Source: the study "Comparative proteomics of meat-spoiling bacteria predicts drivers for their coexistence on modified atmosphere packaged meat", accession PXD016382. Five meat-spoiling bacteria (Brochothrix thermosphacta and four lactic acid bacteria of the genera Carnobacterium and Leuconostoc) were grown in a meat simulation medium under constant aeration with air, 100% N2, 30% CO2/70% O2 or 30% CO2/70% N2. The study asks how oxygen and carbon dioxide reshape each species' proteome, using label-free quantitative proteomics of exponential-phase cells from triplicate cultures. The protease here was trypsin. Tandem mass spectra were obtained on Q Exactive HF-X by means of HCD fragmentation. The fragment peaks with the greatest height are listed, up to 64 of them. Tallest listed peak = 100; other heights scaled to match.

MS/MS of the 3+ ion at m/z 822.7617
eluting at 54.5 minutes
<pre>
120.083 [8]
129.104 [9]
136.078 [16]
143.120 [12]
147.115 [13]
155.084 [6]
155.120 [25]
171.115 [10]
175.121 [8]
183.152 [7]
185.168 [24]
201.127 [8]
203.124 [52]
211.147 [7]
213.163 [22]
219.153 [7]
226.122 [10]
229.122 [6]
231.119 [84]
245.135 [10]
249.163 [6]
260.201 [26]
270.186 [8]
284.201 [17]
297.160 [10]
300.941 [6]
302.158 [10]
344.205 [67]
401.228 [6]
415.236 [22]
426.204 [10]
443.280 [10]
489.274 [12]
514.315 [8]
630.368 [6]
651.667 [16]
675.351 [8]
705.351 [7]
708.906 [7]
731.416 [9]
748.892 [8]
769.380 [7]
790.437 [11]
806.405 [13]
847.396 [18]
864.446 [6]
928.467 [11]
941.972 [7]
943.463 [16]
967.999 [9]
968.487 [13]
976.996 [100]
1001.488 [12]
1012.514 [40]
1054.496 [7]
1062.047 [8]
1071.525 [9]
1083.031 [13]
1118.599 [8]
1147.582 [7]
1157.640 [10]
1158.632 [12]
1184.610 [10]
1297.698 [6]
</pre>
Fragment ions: 147.115 y1 +K, 260.201 y2 +I, 489.274 y4 +ND, 705.351 y6 +TD, 806.405 y7 +T, 943.463 y8 +H, 1071.525 y9 +Q, 1184.610 y10 +L, 1297.698 y11 +L, 864.446 y15²⁺, 928.467 y17²⁺ +GA, 976.996 y18²⁺ +P, 1012.514 y19²⁺ +A, 1062.047 y20²⁺ +V, 1118.599 y21²⁺ +L, 231.119 b2 +VM, 344.205 b3 +L, 443.280 b4 +V, 514.315 b5 +A, 129.104 y1-H2O, 1054.496 y9-NH3, 967.999 y18-H2O²⁺, 968.487 y18-NH3²⁺, 203.124 a2, 143.120 internal VA-CO, 155.084 internal PG, 171.115 internal VA, 185.168 internal LV-CO, 201.127 internal DI-CO, 213.163 internal LV, 226.122 internal APG, 229.122 internal DI, 245.135 internal ML, 284.201 internal LVA, 297.160 internal APGA, 426.204 internal PGAAE
Interpretation: VMLVAPGAAETELLQHTTDNDIK
Match probability: 0.90
Alternative assignments: n/a
Mods: none; Molecular formula: C106H176N28O37S; Theoretical neutral mass: 2465.2472 Da; Mass error: +6.5 ppm; Intensity explained: 71%; Bonds covered: 15 of 22; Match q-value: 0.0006; Observed mass: 2465.263 Da